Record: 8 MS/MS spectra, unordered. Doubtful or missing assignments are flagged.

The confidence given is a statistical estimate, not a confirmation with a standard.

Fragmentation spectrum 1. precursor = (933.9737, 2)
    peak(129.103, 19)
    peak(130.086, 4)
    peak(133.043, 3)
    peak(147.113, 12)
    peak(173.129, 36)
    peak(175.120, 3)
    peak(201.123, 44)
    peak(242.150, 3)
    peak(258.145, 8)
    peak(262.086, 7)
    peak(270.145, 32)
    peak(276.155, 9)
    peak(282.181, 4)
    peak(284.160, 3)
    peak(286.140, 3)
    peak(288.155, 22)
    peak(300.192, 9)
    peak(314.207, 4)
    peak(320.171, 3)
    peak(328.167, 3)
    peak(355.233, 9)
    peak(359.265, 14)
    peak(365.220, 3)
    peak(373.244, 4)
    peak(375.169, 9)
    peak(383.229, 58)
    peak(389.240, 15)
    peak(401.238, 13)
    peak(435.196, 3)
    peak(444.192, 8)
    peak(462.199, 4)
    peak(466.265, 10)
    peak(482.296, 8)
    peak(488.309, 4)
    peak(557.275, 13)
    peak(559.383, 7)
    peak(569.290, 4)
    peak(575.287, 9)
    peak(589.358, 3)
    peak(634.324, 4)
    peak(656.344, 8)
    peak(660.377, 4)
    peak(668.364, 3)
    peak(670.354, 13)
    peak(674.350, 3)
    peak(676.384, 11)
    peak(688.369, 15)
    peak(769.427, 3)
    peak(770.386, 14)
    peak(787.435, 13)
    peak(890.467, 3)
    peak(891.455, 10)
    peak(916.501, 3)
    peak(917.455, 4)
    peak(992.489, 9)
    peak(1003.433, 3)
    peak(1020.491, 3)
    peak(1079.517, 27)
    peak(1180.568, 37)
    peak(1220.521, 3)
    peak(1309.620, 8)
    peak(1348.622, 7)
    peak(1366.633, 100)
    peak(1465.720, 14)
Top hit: TVSLVGETSSNDSTVLEK picked at isotope +1
Match probability: 0.99
Chemical formula: C77H132N20O33
Calculated monoisotopic mass: 1864.9266 Da
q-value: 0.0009
From protein: HTH OST-type domain-containing protein (NEMVEDRAFT_v1g175950, A7T0C0)
Protein positions: 201-218
Protein's organism: Nematostella vectensis
Order not fixed by the main ion series: T1-V2, S10-D12
Fragment assignments:
m/z 129.103: y1-H2O
m/z 130.086: y1-NH3
m/z 147.113: y1
m/z 173.129: a2
m/z 201.123: b2
m/z 258.145: y2-H2O
m/z 270.145: b3-H2O
m/z 276.155: y2
m/z 282.181: VSL-H2O internal
m/z 286.140: VGE internal
m/z 288.155: b3
m/z 300.192: VSL internal
m/z 314.207: TVL internal
m/z 373.244: a4
m/z 383.229: b4-H2O
m/z 389.240: y3
m/z 401.238: b4
m/z 482.296: b5-H2O
m/z 488.309: y4
m/z 589.358: y5
m/z 668.364: b7-H2O
m/z 676.384: y6
m/z 992.489: y9
m/z 1079.517: y10
m/z 1180.568: y11
m/z 1309.620: y12
m/z 1348.622: y13-H2O
m/z 1366.633: y13
m/z 1465.720: y14

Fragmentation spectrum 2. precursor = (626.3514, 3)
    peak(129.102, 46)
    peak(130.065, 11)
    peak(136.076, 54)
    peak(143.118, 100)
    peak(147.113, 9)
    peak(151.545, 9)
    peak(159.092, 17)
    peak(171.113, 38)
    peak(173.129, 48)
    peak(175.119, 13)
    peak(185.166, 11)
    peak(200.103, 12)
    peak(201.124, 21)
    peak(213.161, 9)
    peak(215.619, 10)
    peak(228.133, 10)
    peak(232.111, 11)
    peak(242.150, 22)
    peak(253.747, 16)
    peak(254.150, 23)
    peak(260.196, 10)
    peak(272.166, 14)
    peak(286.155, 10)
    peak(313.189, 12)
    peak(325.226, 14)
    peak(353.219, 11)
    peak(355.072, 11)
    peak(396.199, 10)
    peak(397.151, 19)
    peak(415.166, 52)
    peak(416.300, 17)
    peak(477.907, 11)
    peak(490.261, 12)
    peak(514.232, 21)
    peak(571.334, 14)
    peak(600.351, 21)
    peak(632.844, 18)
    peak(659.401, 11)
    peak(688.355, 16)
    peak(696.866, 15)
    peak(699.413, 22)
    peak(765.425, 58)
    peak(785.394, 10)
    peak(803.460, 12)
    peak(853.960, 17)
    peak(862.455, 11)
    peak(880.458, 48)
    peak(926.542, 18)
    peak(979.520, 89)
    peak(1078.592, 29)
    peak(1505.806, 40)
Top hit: GLTVLQWVVDFSDRIK picked at isotope +1
Match probability: 0.99
Chemical formula: C87H138N22O24
Calculated monoisotopic mass: 1875.0254 Da
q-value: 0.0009
From protein: Dynein heavy chain, cytoplasmic (NEMVEDRAFT_v1g241316, A7RXA1)
Protein positions: 4473-4488
Protein's organism: Nematostella vectensis
Order not fixed by the main ion series: G1-L2, F11-D13
Fragment assignments:
m/z 129.102: y1-H2O
m/z 143.118: a2
m/z 147.113: y1
m/z 159.092: W immonium
m/z 171.113: b2
m/z 173.129: TV-CO internal
m/z 185.166: VL-CO internal
m/z 201.124: TV internal
m/z 213.161: VL internal
m/z 242.150: LQ internal
m/z 254.150: b3-H2O
m/z 260.196: y2
m/z 272.166: b3
m/z 286.155: WV internal
m/z 353.219: b4-H2O
m/z 416.300: y3
m/z 490.261: y8 2+
m/z 600.351: y5-H2O
m/z 632.844: y10 2+
m/z 688.355: y11-NH3 2+
m/z 696.866: y11 2+
m/z 765.425: y6
m/z 862.455: y7-H2O
m/z 880.458: y7
m/z 979.520: y8
m/z 1078.592: y9
m/z 1505.806: y12

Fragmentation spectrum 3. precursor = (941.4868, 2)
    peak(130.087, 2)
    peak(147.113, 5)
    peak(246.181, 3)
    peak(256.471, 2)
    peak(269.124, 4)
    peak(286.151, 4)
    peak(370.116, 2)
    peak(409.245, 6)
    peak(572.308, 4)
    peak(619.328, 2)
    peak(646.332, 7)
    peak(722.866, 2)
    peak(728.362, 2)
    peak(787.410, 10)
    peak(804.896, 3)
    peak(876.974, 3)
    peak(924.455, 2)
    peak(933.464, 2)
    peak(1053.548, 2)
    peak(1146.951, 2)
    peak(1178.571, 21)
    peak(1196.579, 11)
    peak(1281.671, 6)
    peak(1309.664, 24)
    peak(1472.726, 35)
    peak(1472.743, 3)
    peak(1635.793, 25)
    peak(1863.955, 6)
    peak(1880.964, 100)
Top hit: ERPAYAVHGNTLYYVK picked at isotope +1
Match probability: 0.99
Chemical formula: C87H129N23O24
Calculated monoisotopic mass: 1879.9581 Da
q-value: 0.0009
From protein: Coatomer subunit alpha (NEMVEDRAFT_v1g187173, A7S9A4)
Protein positions: 324-339
Protein's organism: Nematostella vectensis
Order not fixed by the main ion series: E1-R2, P3-V7, H8-T11
Fragment assignments:
m/z 130.087: y1-NH3
m/z 147.113: y1
m/z 246.181: y2
m/z 269.124: b2-NH3
m/z 286.151: b2
m/z 409.245: y3
m/z 572.308: y4
m/z 646.332: b12-H2O 2+
m/z 787.410: b7
m/z 1178.571: b11-H2O
m/z 1196.579: b11
m/z 1281.671: a12
m/z 1309.664: b12
m/z 1472.726: b13
m/z 1635.793: b14
m/z 1880.964: prec

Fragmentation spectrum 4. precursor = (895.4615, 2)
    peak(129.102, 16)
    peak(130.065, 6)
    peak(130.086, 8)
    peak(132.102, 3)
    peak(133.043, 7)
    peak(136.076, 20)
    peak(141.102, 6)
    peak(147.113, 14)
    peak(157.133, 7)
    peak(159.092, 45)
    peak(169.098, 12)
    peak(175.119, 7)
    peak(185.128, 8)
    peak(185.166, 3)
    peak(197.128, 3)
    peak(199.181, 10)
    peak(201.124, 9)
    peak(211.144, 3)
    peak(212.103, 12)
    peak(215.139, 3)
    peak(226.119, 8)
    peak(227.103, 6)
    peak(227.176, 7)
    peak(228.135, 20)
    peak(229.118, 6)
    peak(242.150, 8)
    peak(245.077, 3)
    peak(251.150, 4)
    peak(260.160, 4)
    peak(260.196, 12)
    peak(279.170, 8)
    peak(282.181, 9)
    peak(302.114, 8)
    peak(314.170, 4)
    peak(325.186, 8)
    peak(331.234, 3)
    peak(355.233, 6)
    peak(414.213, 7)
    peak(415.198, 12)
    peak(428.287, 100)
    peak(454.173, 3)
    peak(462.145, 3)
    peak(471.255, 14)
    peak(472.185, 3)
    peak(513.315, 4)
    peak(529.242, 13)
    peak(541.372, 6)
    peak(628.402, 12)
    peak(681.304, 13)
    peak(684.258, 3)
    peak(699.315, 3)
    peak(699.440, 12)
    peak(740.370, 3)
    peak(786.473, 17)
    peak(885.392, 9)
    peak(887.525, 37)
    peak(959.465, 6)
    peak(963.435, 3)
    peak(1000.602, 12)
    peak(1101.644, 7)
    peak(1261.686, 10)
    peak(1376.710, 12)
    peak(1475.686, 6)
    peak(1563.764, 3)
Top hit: (+43.01)-AIWDC(+57.02)TLTSASLPAIK
Match probability: 0.85
Competing matches: something unlisted (prob. 0.15)
Chemical formula: C79H128N20O25S
Calculated monoisotopic mass: 1788.9080 Da
Mass error: +0.2 ppm
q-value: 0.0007
From protein: Acid phosphatase (NEMVEDRAFT_v1g239170, A7RLP2)
Protein positions: 71-86
Protein's organism: Nematostella vectensis
Order not fixed by the main ion series: A1-I2
Fragment assignments:
m/z 129.102: y1-H2O
m/z 130.086: y1-NH3
m/z 133.043: C(cam) immonium
m/z 141.102: PA-CO internal
m/z 147.113: y1
m/z 157.133: AI-CO internal
m/z 159.092: W immonium
m/z 169.098: PA internal
m/z 185.128: AI internal
m/z 197.128: TL-H2O internal
m/z 201.124: SL internal
m/z 211.144: LP internal
m/z 215.139: TL internal
m/z 228.135: b2
m/z 260.196: y2
m/z 282.181: LPA internal
m/z 302.114: WD internal
m/z 331.234: y3
m/z 414.213: b3
m/z 415.198: IWD internal
m/z 428.287: y4
m/z 462.145: WDC(+57.02) internal
m/z 529.242: b4
m/z 541.372: y5
m/z 628.402: y6
m/z 699.440: y7
m/z 786.473: y8
m/z 885.392: b7-H2O
m/z 887.525: y9
m/z 1000.602: y10
m/z 1101.644: y11
m/z 1261.686: y12
m/z 1376.710: y13

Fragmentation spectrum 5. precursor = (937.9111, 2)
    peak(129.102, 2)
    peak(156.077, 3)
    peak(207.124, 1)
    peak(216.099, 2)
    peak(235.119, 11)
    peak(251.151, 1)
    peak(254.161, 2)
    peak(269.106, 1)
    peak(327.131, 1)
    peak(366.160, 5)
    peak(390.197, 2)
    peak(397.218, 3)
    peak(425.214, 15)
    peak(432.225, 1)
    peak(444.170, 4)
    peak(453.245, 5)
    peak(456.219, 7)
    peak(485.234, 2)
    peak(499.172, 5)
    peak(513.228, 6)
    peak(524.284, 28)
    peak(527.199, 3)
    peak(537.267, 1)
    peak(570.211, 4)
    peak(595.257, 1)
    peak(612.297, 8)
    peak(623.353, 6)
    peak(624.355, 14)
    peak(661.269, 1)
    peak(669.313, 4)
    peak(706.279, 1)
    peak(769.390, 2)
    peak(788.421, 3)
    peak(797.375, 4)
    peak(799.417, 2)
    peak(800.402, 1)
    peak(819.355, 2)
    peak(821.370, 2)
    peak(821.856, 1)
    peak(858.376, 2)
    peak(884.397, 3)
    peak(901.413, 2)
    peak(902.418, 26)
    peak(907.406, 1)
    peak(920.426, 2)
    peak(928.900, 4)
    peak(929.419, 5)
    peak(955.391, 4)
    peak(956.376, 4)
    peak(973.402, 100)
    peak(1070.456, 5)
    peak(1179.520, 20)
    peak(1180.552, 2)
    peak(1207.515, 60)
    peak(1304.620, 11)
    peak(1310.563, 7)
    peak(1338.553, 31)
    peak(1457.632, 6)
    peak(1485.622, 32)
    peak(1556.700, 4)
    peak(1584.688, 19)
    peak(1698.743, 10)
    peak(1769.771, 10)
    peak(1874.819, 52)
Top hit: RPSDIC(+57.02)EDPHMFVGGAS
Match probability: 0.99
Chemical formula: C78H119N23O27S2
Calculated monoisotopic mass: 1873.8087 Da
Mass error: -0.6 ppm
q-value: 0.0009
From protein: Uncharacterized protein (NEMVEDRAFT_v1g243450, A7S7W7)
Protein positions: 46-62
Protein's organism: Nematostella vectensis
Order not fixed by the main ion series: R1-P2, S3-D4, I5-E7
Fragment assignments:
m/z 207.124: PH-CO internal
m/z 216.099: y3-H2O
m/z 235.119: PH internal
m/z 254.161: b2
m/z 269.106: HM internal
m/z 366.160: PHM internal
m/z 390.197: y5
m/z 456.219: b4
m/z 513.228: PHMF internal
m/z 537.267: y6
m/z 595.257: b10-H2O 2+
m/z 612.297: PHMFV internal
m/z 661.269: b11-NH3 2+
m/z 669.313: PHMFVG internal
m/z 858.376: b7
m/z 902.418: y9
m/z 928.900: prec-H2O 2+
m/z 955.391: b8-H2O
m/z 956.376: b8-NH3
m/z 973.402: b8
m/z 1070.456: b9
m/z 1179.520: a10
m/z 1207.515: b10
m/z 1310.563: a11
m/z 1338.553: b11
m/z 1457.632: a12
m/z 1485.622: b12
m/z 1556.700: a13
m/z 1584.688: b13
m/z 1698.743: b15
m/z 1769.771: b16
m/z 1874.819: prec

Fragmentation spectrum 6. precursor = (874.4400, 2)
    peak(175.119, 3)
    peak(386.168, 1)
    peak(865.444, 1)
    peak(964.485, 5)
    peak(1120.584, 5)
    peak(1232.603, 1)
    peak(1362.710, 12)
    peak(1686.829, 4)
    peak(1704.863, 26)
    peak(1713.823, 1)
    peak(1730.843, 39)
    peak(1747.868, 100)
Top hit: (+43.01)-NLDIERPSYTNLNR
Match probability: 0.35
Competing matches: something unlisted (prob. 0.65)
Fragment assignments:
m/z 175.119: y1
m/z 386.168: b3
m/z 964.485: y8
m/z 1120.584: y9
m/z 1362.710: y11
m/z 1747.868: prec

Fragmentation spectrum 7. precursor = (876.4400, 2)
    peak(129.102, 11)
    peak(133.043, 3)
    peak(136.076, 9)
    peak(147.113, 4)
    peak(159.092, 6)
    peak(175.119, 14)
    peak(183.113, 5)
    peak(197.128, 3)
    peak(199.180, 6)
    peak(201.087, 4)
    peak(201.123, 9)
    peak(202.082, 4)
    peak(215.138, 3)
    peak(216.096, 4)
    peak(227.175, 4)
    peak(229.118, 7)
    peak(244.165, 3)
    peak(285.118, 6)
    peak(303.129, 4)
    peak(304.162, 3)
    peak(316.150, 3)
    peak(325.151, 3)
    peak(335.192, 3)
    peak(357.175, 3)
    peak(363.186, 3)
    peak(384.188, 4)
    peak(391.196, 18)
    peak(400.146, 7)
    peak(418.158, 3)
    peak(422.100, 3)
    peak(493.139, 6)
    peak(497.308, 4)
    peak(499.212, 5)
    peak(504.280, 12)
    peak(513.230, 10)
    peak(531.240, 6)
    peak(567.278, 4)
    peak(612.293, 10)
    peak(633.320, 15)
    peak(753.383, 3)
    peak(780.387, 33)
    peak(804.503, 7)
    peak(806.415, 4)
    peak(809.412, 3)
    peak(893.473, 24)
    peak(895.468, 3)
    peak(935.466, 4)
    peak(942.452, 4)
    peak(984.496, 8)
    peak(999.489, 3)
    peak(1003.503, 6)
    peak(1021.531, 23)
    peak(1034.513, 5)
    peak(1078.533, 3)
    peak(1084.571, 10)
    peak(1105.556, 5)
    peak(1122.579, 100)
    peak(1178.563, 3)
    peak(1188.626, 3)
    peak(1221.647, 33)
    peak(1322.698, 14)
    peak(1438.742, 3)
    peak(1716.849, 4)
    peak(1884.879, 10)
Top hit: LDSNTVTQLFELSER
Match probability: 0.99
Chemical formula: C75H122N20O28
Calculated monoisotopic mass: 1750.8737 Da
Mass error: -4.7 ppm
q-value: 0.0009
From protein: Proteasome subunit alpha type (NEMVEDRAFT_v1g238636, A7RIX7)
Protein positions: 61-75
Protein's organism: Nematostella vectensis
Order not fixed by the main ion series: L1-D2
Fragment assignments:
m/z 175.119: y1
m/z 201.123: a2
m/z 202.082: SN internal
m/z 216.096: NT internal
m/z 229.118: b2
m/z 285.118: SNT-H2O internal
m/z 303.129: SNT internal
m/z 304.162: y2
m/z 316.150: b3
m/z 391.196: y3
m/z 418.158: DSNT internal
m/z 504.280: y4
m/z 513.230: b5-H2O
m/z 531.240: b5
m/z 612.293: b6-H2O
m/z 633.320: y5
m/z 753.383: y13-H2O 2+
m/z 780.387: y6
m/z 893.473: y7
m/z 1021.531: y8
m/z 1105.556: y9-NH3
m/z 1122.579: y9
m/z 1221.647: y10
m/z 1322.698: y11

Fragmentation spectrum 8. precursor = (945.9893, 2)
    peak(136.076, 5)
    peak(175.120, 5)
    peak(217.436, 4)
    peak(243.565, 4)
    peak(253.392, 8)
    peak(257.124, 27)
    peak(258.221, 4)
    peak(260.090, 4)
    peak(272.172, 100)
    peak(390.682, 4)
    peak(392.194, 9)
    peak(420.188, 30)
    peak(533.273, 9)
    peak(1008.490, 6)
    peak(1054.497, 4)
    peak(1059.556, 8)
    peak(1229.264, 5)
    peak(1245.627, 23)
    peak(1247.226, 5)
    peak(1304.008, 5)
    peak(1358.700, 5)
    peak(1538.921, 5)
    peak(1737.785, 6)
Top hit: (+43.01)-VGGYILGEFGNLIAGDPR
Match probability: 0.40
Competing matches: something unlisted (prob. 0.60)
Fragment assignments:
m/z 136.076: Y immonium
m/z 175.120: y1
m/z 257.124: b3
m/z 272.172: y2
m/z 392.194: a4
m/z 420.188: b4
m/z 533.273: b5
m/z 1059.556: y10
m/z 1245.627: y12
m/z 1358.700: y13

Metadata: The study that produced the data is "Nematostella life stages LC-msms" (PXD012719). Origin (species): Nematostella vectensis. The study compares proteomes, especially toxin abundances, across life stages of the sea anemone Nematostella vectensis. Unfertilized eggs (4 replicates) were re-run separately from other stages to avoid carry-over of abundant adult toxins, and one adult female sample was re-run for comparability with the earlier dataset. The digest was prepared with trypsin. Tandem mass spectra were obtained on Q Exactive. Fragment peaks have been charge-reduced to 1+ wherever their charge could be determined.